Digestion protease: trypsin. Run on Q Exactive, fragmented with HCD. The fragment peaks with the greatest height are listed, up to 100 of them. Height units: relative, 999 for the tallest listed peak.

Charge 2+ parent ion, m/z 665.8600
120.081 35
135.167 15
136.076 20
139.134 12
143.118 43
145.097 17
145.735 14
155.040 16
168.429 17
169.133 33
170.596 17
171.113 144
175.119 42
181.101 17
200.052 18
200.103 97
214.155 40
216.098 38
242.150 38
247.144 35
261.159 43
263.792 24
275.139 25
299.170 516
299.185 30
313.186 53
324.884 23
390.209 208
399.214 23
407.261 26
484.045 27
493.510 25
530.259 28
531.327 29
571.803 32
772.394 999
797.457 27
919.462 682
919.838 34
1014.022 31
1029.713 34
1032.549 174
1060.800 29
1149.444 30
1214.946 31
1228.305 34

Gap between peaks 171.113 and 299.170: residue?
The two peaks differ by 128.057; this matches glutamine (Q), residue mass 128.059.

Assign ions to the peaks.
y1 +R = 175.119 | y3 +SQ = 390.209 | y7 = 772.394 | y8 +F = 919.462 | y9 +I = 1032.549 | b2 +VA = 171.113 | b3 +Q = 299.170 | y10-H2O 2+ = 571.803 | a2 = 143.118 | internal-AQ = 200.103 | internal-QI-CO = 214.155 | internal-SQ = 216.098 | internal-QI = 242.150 | internal-IF = 261.159 | internal-AQI = 313.186 | imm. F = 120.081

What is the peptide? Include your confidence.
VAQIFPVADSQR
Certainty: very high, 99%